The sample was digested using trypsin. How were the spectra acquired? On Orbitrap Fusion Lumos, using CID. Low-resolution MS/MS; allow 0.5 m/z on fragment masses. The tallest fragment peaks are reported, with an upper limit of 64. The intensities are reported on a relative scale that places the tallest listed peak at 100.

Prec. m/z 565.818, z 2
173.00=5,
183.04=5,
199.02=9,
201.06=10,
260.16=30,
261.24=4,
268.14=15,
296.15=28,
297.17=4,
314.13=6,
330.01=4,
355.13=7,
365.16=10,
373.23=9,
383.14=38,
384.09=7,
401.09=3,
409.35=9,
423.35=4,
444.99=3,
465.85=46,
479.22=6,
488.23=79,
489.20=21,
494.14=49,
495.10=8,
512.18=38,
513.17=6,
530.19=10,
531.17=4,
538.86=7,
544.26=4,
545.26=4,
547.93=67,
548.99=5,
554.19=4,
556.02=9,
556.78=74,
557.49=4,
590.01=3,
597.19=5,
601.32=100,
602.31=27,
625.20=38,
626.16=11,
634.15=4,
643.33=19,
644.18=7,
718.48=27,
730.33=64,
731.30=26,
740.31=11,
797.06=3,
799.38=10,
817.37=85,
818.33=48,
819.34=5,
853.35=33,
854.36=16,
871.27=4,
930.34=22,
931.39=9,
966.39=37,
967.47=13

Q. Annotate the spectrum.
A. 173.00 [a2], 183.04 [b2-H2O], 201.06 [b2], 260.16 [y2], 296.15 [b3-H2O], 314.13 [b3], 355.13 [y3-H2O], 373.23 [y3], 383.14 [b4-H2O], 401.09 [b4], 409.35 [y7++], 465.85 [y8++], 488.23 [y4], 489.20 [y4 13C], 512.18 [b5-H2O], 530.19 [b5], 531.17 [b5 13C], 556.78 [precursor-H2O++], 601.32 [y5], 602.31 [y5 13C], 643.33 [b6], 644.18 [b6 13C], 730.33 [y6], 731.30 [y6 13C], 740.31 [b7-H2O], 799.38 [y7-H2O], 817.37 [y7], 818.33 [y7 13C], 853.35 [b8-H2O], 854.36 [b8-H2O 13C], 871.27 [b8], 930.34 [y8], 931.39 [y8 13C]

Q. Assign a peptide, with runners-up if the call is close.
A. EALSEIDILK (0.99)

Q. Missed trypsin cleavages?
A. No site was missed.